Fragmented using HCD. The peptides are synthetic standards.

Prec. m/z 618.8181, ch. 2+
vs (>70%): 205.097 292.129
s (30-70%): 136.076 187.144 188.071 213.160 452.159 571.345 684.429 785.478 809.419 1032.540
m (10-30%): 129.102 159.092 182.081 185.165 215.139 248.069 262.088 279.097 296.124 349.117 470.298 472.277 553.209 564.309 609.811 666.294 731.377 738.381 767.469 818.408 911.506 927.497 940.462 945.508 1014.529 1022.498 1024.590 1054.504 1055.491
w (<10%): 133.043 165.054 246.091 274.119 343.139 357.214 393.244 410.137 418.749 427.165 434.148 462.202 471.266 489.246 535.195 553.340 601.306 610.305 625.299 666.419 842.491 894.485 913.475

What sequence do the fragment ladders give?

The 2+ precursor ion, m/z 618.8181, has neutral mass 1235.622 Da.

Reading the y ions from the C-terminus, with water plus a proton (19.018) as the start:
y1 205.097: +186.079 = W
y2 292.129: +87.032 = S
y3 452.159: +160.030 = C(+57.02)
y4 553.209: +101.050 = T
y5 666.294: +113.085 = L/I
y? 1022.498: +356.204 = unidentified residues
What remains between the final y ion and the whole peptide (MH+)? 214.13 = a gap consistent with L/I + T

Reading the b ions from the N-terminus, with a proton (1.007) as the start:
b2 215.139: +214.132 = a gap consistent with L/I + T
b4 472.277: +257.138 = a gap consistent with E + K, or R + T
b5 571.345: +99.068 = V
b6 684.429: +113.084 = L/I
b7 785.478: +101.049 = T
b8 945.508: +160.030 = C(+57.02)
b9 1032.540: +87.032 = S
The whole peptide (MH+ - H2O) lies 186.08 above the last b ion, matching W

The steps fix (214.132 Da)(257.138 Da)VLTC[Carbamidomethyl]SW, where a mass stands for residues that they leave open. Leu and Ile weigh the same, so both are written L.

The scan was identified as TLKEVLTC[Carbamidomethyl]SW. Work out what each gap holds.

214.132 Da is TL, whose residues add up to 214.132.
257.138 Da is KE, whose residues add up to 257.138.
The whole peptide comes to 1235.622 Da, against 1235.622 measured.

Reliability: confident
Interpreted peaks:
ion	m/z
y2	292.13
y1	205.10
b6	684.43
b5	571.35
y3	452.16
a2	187.14
int. VL	213.16
b9	1032.54
b7	785.48
y8	1022.50
y4	553.21
b8	945.51
int. VL-CO	185.17
imm(W)	159.09
int. TC[Carbamidomethyl]	262.09
y5	666.29
b2	215.14
int. C[Carbamidomethyl]S	248.07
int. LKEV	470.30
b4	472.28
b7-H2O	767.47
precursor-H2O++	609.81
int. TC[Carbamidomethyl]S	349.12
b8-H2O	927.50
b9-H2O	1014.53
y2-H2O	274.12
int. KEV	357.21
precursor-NH3++	610.31
imm(C(cam))	133.04
y3-H2O	434.15
b7++	393.24
int. LTC[Carbamidomethyl]S	462.20
b5-H2O	553.34
b6-H2O	666.42
y4-H2O	535.20